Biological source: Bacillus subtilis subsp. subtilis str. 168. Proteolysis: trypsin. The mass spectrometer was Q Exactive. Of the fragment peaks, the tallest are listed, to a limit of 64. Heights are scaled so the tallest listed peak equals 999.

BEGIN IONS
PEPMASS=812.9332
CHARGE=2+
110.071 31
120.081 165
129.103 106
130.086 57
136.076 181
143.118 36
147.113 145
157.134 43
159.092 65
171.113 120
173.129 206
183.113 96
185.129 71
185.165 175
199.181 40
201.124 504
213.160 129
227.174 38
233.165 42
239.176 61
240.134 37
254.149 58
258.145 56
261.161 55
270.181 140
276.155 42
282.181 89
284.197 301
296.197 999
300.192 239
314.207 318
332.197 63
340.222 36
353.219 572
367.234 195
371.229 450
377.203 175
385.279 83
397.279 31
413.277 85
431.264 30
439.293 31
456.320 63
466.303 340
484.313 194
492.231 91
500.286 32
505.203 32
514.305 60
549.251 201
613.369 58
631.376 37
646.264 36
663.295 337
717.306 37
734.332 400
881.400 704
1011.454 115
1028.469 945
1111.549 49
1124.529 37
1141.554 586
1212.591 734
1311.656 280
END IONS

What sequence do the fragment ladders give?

The precursor is at m/z 812.9332, its charge is 2+, and its neutral mass is 1623.852 Da.

The y ladder begins at 19.018 (water plus a proton) and is read from the C-terminus:
y1 147.113: +128.095 = K
y2 276.155: +129.042 = E
y3 377.203: +101.048 = T
y4 492.231: +115.028 = D
y5 549.251: +57.020 = G
y6 663.295: +114.044 = N
y7 734.332: +71.037 = A
y8 881.400: +147.068 = F
y9 1028.469: +147.069 = F
y10 1141.554: +113.085 = L/I
y11 1212.591: +71.037 = A
y12 1311.656: +99.065 = V
Going from the last y ion to the whole peptide (MH+): 313.20 = a gap that this step does not resolve

The b series goes from the N-terminus, and its starting value is a proton (1.007):
b2 201.124: +200.117 = possibly L/I + S, or T + V
b3 314.207: +113.083 = L/I
b4 413.277: +99.070 = V
b5 484.313: +71.036 = A

These singly charged ions give only part of the sequence: [200.117 Da]LVALFFANGDTEK. Leu and Ile weigh the same, so both are written L.

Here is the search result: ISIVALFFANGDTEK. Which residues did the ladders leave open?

200.117 Da is IS, whose residues add up to 200.116.
Calculated mass 1623.851 Da; observed 1623.852 Da.

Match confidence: near certain, 99%
Peak identities: 147.113 = y1, 276.155 = y2, 377.203 = y3, 492.231 = y4, 549.251 = y5, 663.295 = y6, 734.332 = y7, 881.400 = y8, 1028.469 = y9, 1141.554 = y10, 1212.591 = y11, 1311.656 = y12, 201.124 = b2, 314.207 = b3, 413.277 = b4, 484.313 = b5, 129.103 = y1-H2O, 130.086 = y1-NH3, 258.145 = y2-H2O, 646.264 = y6-NH3, 717.306 = y7-NH3, 1124.529 = y10-NH3, 183.113 = b2-H2O, 296.197 = b3-H2O, 466.303 = b5-H2O, 173.129 = a2, 385.279 = a4, 456.320 = a5, 143.118 = VA-CO internal, 157.134 = AL-CO internal, 171.113 = VA internal, 185.129 = AL internal, 185.165 = IV-CO internal, 213.160 = IV internal, 233.165 = LF-CO internal, 261.161 = LF internal, 282.181 = SIV-H2O internal, 284.197 = IVA internal, 300.192 = SIV internal, 332.197 = ALF internal, 371.229 = SIVA internal, 397.279 = IVAL internal, 431.264 = VALF internal, 120.081 = F immonium